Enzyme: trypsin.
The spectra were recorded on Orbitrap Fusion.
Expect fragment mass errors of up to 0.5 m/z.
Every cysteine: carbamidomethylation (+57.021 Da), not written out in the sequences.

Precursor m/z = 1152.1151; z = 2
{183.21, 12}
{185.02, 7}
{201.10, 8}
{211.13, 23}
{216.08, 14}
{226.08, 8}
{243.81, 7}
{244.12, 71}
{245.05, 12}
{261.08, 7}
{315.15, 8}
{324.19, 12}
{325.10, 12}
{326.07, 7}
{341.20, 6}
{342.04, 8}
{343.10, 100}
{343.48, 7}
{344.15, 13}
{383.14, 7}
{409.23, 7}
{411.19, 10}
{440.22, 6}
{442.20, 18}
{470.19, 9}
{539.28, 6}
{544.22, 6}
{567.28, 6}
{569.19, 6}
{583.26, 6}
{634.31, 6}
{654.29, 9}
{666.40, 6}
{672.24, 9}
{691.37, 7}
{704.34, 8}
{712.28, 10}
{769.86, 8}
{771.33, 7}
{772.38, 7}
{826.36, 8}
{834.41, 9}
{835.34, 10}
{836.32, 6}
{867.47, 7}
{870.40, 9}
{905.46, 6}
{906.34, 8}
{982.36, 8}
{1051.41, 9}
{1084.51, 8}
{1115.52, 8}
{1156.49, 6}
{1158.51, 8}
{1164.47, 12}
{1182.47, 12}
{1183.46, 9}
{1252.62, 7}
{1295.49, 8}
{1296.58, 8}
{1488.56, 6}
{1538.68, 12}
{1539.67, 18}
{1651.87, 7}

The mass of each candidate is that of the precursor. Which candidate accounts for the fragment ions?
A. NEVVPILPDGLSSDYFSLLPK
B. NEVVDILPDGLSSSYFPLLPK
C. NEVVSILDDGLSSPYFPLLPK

Selected: A, NEVVPILPDGLSSDYFSLLPK. Ion matches (b and y): 13 for A, 8 for B and 6 for C.

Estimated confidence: very strong
Peak identities: 216.08: a2, 226.08: b2-H2O or y2-H2O, 244.12: y2, 315.15: a3, 325.10: b3-H2O, 343.10: b3, 442.20: b4, 470.19: y4, 634.31: b6-H2O, 704.34: y6, 712.28: y13-H2O^2, 769.86: y14^2, 826.36: y15^2, 834.41: a8, 867.47: y7, 982.36: y8, 1051.41: y9-H2O, 1156.49: y10, 1252.62: y11-NH3, 1538.68: y14, 1651.87: y15